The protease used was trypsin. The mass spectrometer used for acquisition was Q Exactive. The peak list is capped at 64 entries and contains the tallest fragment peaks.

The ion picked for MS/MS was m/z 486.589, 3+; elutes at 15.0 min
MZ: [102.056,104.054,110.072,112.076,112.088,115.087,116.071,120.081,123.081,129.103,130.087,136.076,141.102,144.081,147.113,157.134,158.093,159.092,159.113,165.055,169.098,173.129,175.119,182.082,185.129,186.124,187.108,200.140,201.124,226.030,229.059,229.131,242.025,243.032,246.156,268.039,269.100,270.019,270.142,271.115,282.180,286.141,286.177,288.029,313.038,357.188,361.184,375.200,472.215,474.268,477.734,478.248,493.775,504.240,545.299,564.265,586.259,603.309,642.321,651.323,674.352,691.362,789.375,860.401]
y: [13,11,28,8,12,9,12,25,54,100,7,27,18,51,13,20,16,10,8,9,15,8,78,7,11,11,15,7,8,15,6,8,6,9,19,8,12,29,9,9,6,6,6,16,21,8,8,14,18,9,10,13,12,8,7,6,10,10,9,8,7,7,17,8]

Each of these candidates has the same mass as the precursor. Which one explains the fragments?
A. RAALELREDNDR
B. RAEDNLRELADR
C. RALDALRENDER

B fits best.

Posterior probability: 99%
Assignments:
102.056: immonium E
112.088: immonium R-NH3
158.093: y1-NH3
175.119: y1
357.188: b3
361.184: y3
472.215: b4
474.268: y4
493.775: y8^2
586.259: b5
603.309: y5
642.321: b11^2
651.323: y11^2